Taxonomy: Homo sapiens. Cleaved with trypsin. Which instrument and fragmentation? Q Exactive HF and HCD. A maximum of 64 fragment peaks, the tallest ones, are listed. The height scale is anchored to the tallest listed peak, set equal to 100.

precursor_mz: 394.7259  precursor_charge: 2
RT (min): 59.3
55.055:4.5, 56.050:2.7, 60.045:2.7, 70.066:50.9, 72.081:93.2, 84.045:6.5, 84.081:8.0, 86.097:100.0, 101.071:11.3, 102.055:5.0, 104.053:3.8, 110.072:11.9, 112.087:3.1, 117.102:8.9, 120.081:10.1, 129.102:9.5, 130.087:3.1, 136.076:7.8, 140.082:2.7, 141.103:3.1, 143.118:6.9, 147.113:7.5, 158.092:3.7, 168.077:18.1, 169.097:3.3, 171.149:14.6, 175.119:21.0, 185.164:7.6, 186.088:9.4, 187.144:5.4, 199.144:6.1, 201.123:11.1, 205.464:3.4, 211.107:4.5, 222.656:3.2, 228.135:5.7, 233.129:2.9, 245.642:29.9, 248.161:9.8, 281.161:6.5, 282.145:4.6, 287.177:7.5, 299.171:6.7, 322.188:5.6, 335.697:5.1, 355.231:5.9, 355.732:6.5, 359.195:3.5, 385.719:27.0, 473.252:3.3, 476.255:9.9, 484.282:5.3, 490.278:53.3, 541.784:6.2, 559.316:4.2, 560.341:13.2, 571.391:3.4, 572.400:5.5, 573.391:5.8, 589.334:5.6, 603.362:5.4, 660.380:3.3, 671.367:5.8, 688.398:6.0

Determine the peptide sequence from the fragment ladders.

Precursor m/z 394.7259, charge 2+, neutral mass 787.437 Da.

Take water plus a proton (19.018) as the start and read the y series from the C-terminus:
y1 175.119: +156.101 = R
y2 322.188: +147.069 = F
y4 490.278: +168.090 = a gap consistent with A + P
y5 603.362: +113.084 = L/I
y6 660.380: +57.018 = G
Final y -> MH+: 128.06 = Q

The b series goes from the N-terminus, and its starting value is a proton (1.007):
b2 186.088: +185.081 = a gap consistent with A + N, or G + Q
b3 299.171: +113.083 = L/I

So far the sequence reads QGL[168.090 Da]FR, with masses in place of the unread parts. L stands for leucine or isoleucine, which have the same mass.

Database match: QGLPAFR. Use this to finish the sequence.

The gap of 168.090 is PA, calculated 168.090.
Peptide mass: 787.434 Da (calculated).

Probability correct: 99%
Fragment assignments: L/I immonium = 86.097, y4 = 490.278, P immonium = 70.066, y4(2+) = 245.642, parent-18(2+) = 385.719, y1 = 175.119, b2-18 = 168.077, a1 = 101.071, F immonium = 120.081, b2 = 186.088, b3 = 299.171, Q-17 immonium = 84.045, b3-18 = 281.161, y2 = 322.188, y5 = 603.362, b3-17 = 282.145, a2 = 158.092, int PA = 169.097, y6 = 660.380, y4-17 = 473.252, R-17 immonium = 112.087, int PA-28 = 141.103